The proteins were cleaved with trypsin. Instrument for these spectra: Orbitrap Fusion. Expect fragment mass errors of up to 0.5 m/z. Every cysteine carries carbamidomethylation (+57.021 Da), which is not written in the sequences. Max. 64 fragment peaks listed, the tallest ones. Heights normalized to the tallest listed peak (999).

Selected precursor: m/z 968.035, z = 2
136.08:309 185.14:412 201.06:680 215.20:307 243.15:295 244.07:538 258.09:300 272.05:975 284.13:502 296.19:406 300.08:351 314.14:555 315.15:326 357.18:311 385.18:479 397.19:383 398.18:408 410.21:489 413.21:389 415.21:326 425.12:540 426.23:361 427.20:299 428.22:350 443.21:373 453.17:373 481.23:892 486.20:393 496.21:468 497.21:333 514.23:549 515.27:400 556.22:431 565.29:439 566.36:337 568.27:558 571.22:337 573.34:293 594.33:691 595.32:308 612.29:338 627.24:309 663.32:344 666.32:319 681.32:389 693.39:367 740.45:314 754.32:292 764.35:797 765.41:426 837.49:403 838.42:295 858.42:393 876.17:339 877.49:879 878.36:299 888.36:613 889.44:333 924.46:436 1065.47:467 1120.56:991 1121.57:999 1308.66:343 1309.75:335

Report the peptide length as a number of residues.
Its length is 19 residues.

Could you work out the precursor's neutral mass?
1934.055 Da = 2 × (m/z − 1.00728).

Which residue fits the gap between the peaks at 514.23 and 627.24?
The interval measures 113.01 and matches leucine or isoleucine (L/I), residue mass 113.08.

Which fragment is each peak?
244.07	y2
357.18	y3
428.22	y4
556.22	y5
740.45	y7
837.49	y8
924.46	y9
1120.56	y11
1308.66	y13
243.15	b2
314.14	b3
443.21	b4
514.23	b5
627.24	b6
410.21	y4-H2O
425.12	b4-H2O
215.20	a2
1309.75	y13 M+1

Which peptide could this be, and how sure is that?
ELAEAIGMPVSPALQAIPK - 99%

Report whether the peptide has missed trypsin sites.
None were missed.

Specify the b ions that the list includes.
b2, b3, b4, b5 and b6.

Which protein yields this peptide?
NAD(P)H-quinone oxidoreductase subunit K (ndhK, Q10YT4), residues 216 to 234.

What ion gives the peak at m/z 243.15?
Assignment for m/z 243.15: b2, i.e. the first 2 residues (EL), charge 1+.